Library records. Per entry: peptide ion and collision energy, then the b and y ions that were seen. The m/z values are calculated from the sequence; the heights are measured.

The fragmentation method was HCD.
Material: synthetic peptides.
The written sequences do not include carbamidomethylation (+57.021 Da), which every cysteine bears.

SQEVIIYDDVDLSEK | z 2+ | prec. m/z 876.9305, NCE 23
147.113 <2> = y1 | 216.098 <34> = b2 | 276.155 <3> = y2 | 345.140 <50> = b3 | 363.187 <13> = y3 | 444.209 <76> = b4 | 476.271 <5> = y4 | 557.293 <65> = b5 | 591.298 <8> = y5 | 670.377 <36> = b6
690.367 <4> = y6 | 769.385 <4> = y13 2+ | 805.394 <9> = y7 | 833.440 <11> = b7 | 920.421 <35> = y8 | 948.467 <2> = b8 | 1063.494 <1> = b9 | 1083.484 <100> = y9 | 1162.563 <3> = b10 | 1196.568 <95> = y10
1277.590 <1> = b11 | 1309.652 <67> = y11 | 1390.674 <3> = b12 | 1408.721 <17> = y12 | 1537.763 <12> = y13

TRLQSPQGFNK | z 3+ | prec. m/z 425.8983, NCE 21
147.113 <3> = y1 | 250.153 <12> = b4 2+ | 258.156 <6> = b2 | 261.156 <5> = y2 | 293.669 <25> = b5 2+ | 342.195 <9> = b6 2+ | 345.682 <100> = y6 2+ | 371.240 <6> = b3 | 389.198 <11> = y7 2+ | 406.225 <7> = b7 2+
408.224 <6> = y3 | 434.735 <3> = b8 2+ | 465.246 <60> = y4 | 499.299 <35> = b4 | 586.331 <83> = b5 | 593.304 <20> = y5 | 690.357 <53> = y6 | 777.389 <11> = y7

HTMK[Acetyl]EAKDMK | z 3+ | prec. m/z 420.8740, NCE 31
147.113 <53> = y1 | 239.114 <36> = b2 | 270.634 <3> = b4 2+ | 278.153 <100> = y2 | 296.660 <8> = y5 2+ | 335.155 <2> = b5 2+ | 370.154 <6> = b3 | 393.180 <18> = y3 | 434.721 <2> = b7 2+ | 446.234 <5> = y7 2+
492.234 <71> = b8 2+ | 511.754 <7> = y8 2+ | 521.275 <12> = y4 | 540.260 <22> = b4 | 557.755 <7> = b9 2+ | 562.278 <8> = y9 2+ | 592.312 <19> = y5 | 669.302 <27> = b5 | 721.355 <13> = y6 | 740.340 <19> = b6
868.435 <2> = b7 | 891.460 <11> = y7 | 983.461 <2> = b8

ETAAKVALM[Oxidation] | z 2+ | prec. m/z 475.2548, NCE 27
166.053 <100> = y1 | 231.098 <10> = b2 | 279.137 <29> = y2 | 302.135 <2> = b3 | 350.174 <8> = y3 | 360.210 <7> = y7 2+ | 373.172 <1> = b4 | 410.733 <4> = y8 2+ | 449.243 <8> = y4 | 577.338 <29> = y5
600.335 <2> = b6 | 648.375 <34> = y6 | 671.372 <3> = b7 | 719.412 <42> = y7 | 784.456 <4> = b8 | 820.460 <3> = y8

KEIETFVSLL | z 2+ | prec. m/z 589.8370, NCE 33
132.102 <46> = y1 | 245.186 <44> = y2 | 258.145 <7> = b2 | 332.218 <6> = y3 | 371.229 <15> = b3 | 424.232 <2> = b7 2+ | 431.286 <2> = y4 | 467.748 <14> = b8 2+ | 500.271 <16> = b4 | 601.319 <40> = b5
748.388 <100> = b6 | 847.456 <46> = b7 | 934.488 <70> = b8 | 1047.572 <16> = b9

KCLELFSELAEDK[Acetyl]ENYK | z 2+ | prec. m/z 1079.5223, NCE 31
147.113 <8> = y1 | 289.133 <31> = b2 | 310.176 <28> = y2 | 402.217 <16> = b3 | 424.219 <40> = y3 | 531.260 <30> = b4 | 553.262 <31> = y4 | 644.344 <48> = b5 | 723.367 <58> = y5 | 791.412 <47> = b6
838.394 <31> = y6 | 967.437 <37> = y7 | 1007.487 <14> = b8 | 1038.474 <76> = y8 | 1120.571 <16> = b9 | 1151.558 <61> = y9 | 1191.608 <15> = b10 | 1280.600 <16> = y10 | 1367.633 <100> = y11 | 1514.701 <77> = y12
1627.785 <26> = y13 | 1756.828 <8> = y14

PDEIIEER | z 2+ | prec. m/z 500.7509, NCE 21
175.119 <9> = y1 | 213.087 <56> = b2 | 304.162 <30> = y2 | 342.130 <65> = b3 | 433.204 <39> = y3 | 455.214 <54> = b4 | 546.288 <100> = y4 | 568.298 <15> = b5 | 659.372 <51> = y5 | 697.340 <14> = b6
788.415 <91> = y6 | 826.383 <4> = b7 | 903.442 <88> = y7

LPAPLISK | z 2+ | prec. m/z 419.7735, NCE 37
147.113 <16> = y1 | 211.144 <85> = b2 | 234.145 <40> = y2 | 279.186 <27> = y5 2+ | 282.181 <26> = b3 | 347.229 <41> = y3 | 363.231 <14> = y7 2+ | 379.234 <27> = b4 | 460.313 <14> = y4 | 492.318 <7> = b5
557.366 <100> = y5 | 628.403 <33> = y6 | 725.456 <11> = y7

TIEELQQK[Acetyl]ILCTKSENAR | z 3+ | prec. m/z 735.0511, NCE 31
175.119 <7> = y1 | 215.139 <44> = b2 | 344.182 <12> = b3 | 473.224 <13> = b4 | 483.227 <17> = y8 2+ | 539.769 <14> = y9 2+ | 576.274 <25> = y5 | 596.311 <15> = y10 2+ | 681.364 <31> = y11 2+ | 704.369 <14> = y6
745.393 <35> = y12 2+ | 805.416 <22> = y7 | 809.422 <36> = y13 2+ | 865.965 <30> = y14 2+ | 930.486 <33> = y15 2+ | 965.447 <49> = y8 | 995.007 <100> = y16 2+ | 1078.531 <58> = y9 | 1191.615 <39> = y10 | 1361.721 <19> = y11
1489.779 <11> = y12

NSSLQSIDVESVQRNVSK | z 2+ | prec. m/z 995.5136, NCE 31
147.113 <9> = y1 | 202.082 <42> = b2 | 234.145 <28> = y2 | 289.114 <19> = b3 | 402.198 <12> = b4 | 530.257 <22> = b5 | 603.357 <11> = y5 | 617.289 <19> = b6 | 730.889 <9> = y13 2+ | 731.416 <20> = y6
794.918 <12> = y14 2+ | 830.484 <9> = y7 | 845.400 <8> = b8 | 851.460 <17> = y15 2+ | 894.976 <37> = y16 2+ | 917.516 <44> = y8 | 938.492 <20> = y17 2+ | 944.468 <8> = b9 | 1046.559 <47> = y9 | 1145.627 <65> = y10
1260.654 <100> = y11 | 1373.738 <38> = y12 | 1460.770 <97> = y13 | 1543.771 <7> = b14 | 1588.829 <44> = y14 | 1657.814 <7> = b15 | 1756.882 <9> = b16

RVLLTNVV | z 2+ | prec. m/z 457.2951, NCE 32
118.086 <10> = y1 | 217.155 <4> = y2 | 256.177 <1> = b2 | 292.200 <1> = b5 2+ | 369.261 <13> = b3 | 398.756 <2> = b7 2+ | 482.345 <22> = b4 | 583.393 <10> = b5 | 697.436 <100> = b6 | 796.504 <10> = b7

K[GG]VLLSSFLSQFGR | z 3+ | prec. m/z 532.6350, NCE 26
175.119 <1> = y1 | 232.140 <6> = y2 | 254.137 <2> = y4 2+ | 297.653 <9> = y5 2+ | 342.214 <2> = b2 | 354.195 <9> = y6 2+ | 379.209 <21> = y3 | 427.730 <3> = y7 2+ | 445.261 <4> = b7 2+ | 455.298 <3> = b3
501.803 <5> = b8 2+ | 507.267 <21> = y4 | 545.319 <4> = b9 2+ | 568.382 <5> = b4 | 594.299 <100> = y5 | 655.414 <5> = b5 | 707.383 <31> = y6 | 742.446 <23> = b6 | 854.452 <4> = y7 | 889.514 <48> = b7
941.484 <1> = y8 | 1002.598 <7> = b8